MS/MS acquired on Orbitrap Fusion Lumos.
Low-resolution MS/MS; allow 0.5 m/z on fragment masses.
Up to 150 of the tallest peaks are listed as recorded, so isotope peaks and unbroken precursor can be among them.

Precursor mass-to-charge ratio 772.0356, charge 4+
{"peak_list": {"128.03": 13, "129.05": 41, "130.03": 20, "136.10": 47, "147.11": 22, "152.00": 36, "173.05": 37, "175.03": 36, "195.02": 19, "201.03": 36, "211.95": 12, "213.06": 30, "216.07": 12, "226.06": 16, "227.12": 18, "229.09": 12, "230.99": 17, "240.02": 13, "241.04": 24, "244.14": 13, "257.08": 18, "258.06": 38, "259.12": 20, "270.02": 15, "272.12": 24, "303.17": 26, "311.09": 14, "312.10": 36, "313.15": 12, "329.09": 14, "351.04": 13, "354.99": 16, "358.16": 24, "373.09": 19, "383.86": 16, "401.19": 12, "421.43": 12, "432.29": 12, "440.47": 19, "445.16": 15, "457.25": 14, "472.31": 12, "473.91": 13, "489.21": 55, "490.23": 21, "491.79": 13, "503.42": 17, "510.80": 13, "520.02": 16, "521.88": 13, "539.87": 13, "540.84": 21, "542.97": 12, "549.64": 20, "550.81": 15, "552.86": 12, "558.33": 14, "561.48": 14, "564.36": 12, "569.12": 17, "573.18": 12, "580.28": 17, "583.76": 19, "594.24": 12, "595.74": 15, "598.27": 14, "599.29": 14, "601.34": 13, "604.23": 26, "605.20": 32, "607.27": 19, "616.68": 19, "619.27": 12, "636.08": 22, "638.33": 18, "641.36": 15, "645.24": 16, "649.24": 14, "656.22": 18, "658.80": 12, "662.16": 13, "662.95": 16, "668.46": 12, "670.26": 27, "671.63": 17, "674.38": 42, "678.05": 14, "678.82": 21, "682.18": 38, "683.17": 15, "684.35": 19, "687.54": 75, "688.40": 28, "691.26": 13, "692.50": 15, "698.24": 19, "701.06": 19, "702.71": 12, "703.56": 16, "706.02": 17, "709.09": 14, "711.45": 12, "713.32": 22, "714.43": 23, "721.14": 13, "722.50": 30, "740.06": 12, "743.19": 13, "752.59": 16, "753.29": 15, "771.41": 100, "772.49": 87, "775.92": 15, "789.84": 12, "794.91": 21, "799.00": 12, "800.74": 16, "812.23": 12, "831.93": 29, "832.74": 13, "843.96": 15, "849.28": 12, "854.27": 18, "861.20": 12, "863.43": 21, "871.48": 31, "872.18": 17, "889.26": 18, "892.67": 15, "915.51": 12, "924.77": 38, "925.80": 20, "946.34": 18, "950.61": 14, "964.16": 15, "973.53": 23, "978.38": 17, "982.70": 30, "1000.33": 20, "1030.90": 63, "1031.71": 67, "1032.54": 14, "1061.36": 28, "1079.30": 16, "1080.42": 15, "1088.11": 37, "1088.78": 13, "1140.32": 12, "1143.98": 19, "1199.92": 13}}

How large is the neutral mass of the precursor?
3084.113 Da [(m/z − 1.00728) × 4].

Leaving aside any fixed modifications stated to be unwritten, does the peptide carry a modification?
Yes, report phosphorylation on S19 and phosphorylation on S20.

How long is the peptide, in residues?
The peptide has 26 residues.

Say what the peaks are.
175.03	y1
303.17	y2
432.29	y3
489.21	y4
604.23	y5
129.05	b2
257.08	b3
457.25	b5
692.50	b13++
229.09	a3 or b5++
490.23	y4 M+1

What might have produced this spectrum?
GAQEAEENPDADREFDDES(ph)S(ph)EDGEKR
Reliability: confident

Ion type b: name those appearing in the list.
b2, b3, b5 and b13.

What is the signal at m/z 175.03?
Ion y1 is the peak at m/z 175.03: the last residue (R), charge 1+.

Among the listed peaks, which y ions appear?
y1, y2, y3, y4 and y5.

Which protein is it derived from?
Nuclear speckle splicing regulatory protein 1 (Nsrp1, Q5NCR9), residues 236 to 261.